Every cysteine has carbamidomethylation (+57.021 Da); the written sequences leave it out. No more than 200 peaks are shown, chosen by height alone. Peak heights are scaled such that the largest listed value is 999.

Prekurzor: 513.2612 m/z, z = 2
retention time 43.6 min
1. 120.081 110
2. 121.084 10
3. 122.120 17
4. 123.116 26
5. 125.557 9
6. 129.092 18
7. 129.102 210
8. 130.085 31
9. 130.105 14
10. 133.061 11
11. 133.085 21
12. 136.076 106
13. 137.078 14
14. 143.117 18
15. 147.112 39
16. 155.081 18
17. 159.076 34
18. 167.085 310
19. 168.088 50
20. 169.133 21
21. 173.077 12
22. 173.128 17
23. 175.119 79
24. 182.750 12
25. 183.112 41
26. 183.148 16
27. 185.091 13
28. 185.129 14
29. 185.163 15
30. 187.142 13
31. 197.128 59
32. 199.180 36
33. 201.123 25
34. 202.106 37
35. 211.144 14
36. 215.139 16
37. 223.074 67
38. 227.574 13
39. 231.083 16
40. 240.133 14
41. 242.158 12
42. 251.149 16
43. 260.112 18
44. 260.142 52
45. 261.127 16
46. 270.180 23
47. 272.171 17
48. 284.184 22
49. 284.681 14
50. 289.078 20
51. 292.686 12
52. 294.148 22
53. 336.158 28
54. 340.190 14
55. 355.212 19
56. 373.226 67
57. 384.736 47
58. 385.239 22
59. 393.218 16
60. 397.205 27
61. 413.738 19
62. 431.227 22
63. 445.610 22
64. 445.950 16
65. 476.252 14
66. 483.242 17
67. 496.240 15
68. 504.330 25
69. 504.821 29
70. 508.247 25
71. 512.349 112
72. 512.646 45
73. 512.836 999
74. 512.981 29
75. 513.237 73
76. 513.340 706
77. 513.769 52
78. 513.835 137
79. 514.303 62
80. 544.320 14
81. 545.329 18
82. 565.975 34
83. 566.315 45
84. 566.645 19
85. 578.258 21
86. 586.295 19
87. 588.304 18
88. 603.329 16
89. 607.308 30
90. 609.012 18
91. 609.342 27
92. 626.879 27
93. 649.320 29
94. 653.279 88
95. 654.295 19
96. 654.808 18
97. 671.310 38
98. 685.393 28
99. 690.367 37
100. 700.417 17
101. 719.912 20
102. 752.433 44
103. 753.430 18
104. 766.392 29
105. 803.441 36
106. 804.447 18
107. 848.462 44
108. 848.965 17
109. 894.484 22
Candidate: MKLPGYLM[+15.9949]G (almost certain, 98%)
PTMs: oxidation on M8
Formula: C46H76N10O12S2
Error: -0.7 ppm
Intensity explained: 10%
Bonds covered: 5 of 8
Neutral mass: 1024.508 Da
Explained peaks: 136.08 -> imm Y; 137.08 -> imm Y M+1; 159.08 -> y2-CH4SO; 223.07 -> y2; 260.14 -> b2; 336.16 -> y3; 355.21 -> b3-H2O; 373.23 -> b3; 393.22 -> b7-H2O^2; 690.37 -> b6; 766.39 -> y7; 803.44 -> b7; 804.45 -> b7 M+1; 894.48 -> y8

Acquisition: Derived from Homo sapiens. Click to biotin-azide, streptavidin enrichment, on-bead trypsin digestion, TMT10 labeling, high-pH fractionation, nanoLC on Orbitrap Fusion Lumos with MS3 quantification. Enzymatic digestion was performed using trypsin. MS/MS on Orbitrap Fusion Lumos, fragmentation by HCD.